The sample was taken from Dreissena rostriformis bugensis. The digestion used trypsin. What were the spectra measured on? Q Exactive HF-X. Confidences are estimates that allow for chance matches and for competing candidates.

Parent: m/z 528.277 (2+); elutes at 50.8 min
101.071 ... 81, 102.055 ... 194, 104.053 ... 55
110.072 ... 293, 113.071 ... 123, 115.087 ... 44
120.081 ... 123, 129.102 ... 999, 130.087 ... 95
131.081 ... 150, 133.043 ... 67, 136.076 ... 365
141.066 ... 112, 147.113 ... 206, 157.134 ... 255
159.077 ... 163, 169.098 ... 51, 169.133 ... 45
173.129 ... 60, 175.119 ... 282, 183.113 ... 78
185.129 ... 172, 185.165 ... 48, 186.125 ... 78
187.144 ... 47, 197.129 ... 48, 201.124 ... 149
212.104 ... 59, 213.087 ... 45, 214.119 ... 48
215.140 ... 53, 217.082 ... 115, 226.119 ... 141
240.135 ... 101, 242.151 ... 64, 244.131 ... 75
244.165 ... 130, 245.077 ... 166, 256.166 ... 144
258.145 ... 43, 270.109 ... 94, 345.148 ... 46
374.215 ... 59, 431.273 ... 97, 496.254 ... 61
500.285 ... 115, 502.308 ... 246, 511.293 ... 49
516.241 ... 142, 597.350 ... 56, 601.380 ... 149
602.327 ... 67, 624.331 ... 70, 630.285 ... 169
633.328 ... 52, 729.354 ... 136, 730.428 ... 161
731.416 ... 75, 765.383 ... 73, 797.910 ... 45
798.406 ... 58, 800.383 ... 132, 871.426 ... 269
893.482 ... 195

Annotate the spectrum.
y1 (175.12) | y4 (516.24) | y5 (630.29) | y6 (729.35) | y7 (800.38) | y8 (871.43) | b2 (185.13) | b3 (256.17) | a2 (157.13) | int(AAV) (242.15) | E immonium (102.06)

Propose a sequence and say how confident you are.
ALAAVNPEDR - 99%